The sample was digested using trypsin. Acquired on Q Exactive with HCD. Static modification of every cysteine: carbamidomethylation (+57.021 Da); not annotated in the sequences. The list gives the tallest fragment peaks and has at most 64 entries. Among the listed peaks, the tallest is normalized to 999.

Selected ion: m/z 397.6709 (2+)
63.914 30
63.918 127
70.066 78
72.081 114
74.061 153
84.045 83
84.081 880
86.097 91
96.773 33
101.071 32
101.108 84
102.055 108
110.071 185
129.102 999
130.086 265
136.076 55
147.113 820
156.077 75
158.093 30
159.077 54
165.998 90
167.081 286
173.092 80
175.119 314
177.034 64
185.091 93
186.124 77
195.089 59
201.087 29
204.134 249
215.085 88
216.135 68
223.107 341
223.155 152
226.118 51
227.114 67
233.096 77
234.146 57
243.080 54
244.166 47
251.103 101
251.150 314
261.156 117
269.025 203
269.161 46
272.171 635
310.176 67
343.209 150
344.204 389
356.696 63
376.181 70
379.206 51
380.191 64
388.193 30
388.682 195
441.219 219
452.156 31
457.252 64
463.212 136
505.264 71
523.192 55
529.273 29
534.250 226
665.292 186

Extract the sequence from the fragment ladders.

Precursor: m/z 397.6709; charge: 2+; neutral mass: 793.327 Da.

Stepping through the y ions from the C-terminus, beginning from water plus a proton (19.018):
y1 147.113: +128.095 = K
y2 261.156: +114.043 = N
y3 376.181: +115.025 = D
y4 463.212: +87.031 = S
y5 534.250: +71.038 = A
y6 665.292: +131.042 = M
Last y ion to MH+: 129.04 = E

For the matched peptide, EMASDNK, the calculated mass is 793.328 Da.

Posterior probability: 0.99
Interpreted peaks:
m/z 84.045: immonium E-H2O
m/z 84.081: immonium K-NH3
m/z 101.108: immonium K
m/z 102.055: a1
m/z 129.102: y1-H2O
m/z 130.086: y1-NH3
m/z 147.113: y1
m/z 223.107: y4-H2O^2
m/z 233.096: a2
m/z 243.080: b2-H2O
m/z 261.156: y2
m/z 376.181: y3
m/z 463.212: y4
m/z 534.250: y5
m/z 665.292: y6